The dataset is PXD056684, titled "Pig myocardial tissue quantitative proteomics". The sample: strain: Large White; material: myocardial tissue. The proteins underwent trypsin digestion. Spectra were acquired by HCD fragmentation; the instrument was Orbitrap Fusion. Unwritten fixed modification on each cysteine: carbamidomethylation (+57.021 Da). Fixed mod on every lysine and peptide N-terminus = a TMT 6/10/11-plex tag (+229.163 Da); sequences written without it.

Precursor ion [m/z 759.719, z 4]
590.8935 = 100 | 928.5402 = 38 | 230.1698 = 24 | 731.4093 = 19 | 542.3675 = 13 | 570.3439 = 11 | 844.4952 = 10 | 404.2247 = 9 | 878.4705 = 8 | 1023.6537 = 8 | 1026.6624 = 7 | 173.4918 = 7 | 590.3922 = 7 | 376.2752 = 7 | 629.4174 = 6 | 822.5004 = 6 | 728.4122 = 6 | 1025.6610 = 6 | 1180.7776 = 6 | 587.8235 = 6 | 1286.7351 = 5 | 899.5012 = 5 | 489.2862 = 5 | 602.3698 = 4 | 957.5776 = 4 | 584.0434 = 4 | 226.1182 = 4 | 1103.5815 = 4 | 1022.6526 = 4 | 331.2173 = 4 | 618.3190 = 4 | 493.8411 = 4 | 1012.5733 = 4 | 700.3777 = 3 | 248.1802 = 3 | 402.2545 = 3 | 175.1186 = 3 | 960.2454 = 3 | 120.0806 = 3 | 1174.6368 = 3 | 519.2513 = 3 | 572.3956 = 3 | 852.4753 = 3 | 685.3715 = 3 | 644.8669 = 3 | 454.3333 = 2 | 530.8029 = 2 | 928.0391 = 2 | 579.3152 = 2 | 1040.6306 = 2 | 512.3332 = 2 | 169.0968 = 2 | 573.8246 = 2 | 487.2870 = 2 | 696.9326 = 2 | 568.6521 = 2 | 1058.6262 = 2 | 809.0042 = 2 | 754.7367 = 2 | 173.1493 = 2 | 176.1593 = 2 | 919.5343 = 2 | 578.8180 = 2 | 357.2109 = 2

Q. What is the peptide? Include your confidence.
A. TASIEIITLDKPDPPKGPVK
Estimated probability: 99%
Also possible: nothing close

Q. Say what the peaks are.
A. 230.1698 (whole tag), 331.2173 (b(1)), 376.2752 (y(1)), 402.2545 (b(2)), 489.2862 (b(3)), 493.8411 (y(5)²⁺), 542.3675 (y(6)²⁺), 570.3439 (int(DKP)), 572.3956 (y(3)), 584.0434 (y(10)³⁺), 590.8935 (y(7)²⁺), 602.3698 (b(4)), 629.4174 (y(4)), 685.3715 (int(DKPD)), 696.9326 (y(9)²⁺), 731.4093 (b(5)), 822.5004 (b(11)²⁺), 844.4952 (b(6)), 919.5343 (b(13)-H2O²⁺), 928.5402 (b(13)²⁺), 957.5776 (b(7)), 1058.6262 (b(8)), 1180.7776 (y(7)), 1286.7351 (b(10))
Probable co-eluting peptide: RPTELFSNPQFIVDGATR, charge 3, m/z 759.74; its peaks: 175.1186 (y(1)), 404.2247 (y(4)), 519.2513 (y(5)), 618.3190 (y(6)), 878.4705 (y(8)), 1103.5815 (y(10)), 1174.6368 (b(8))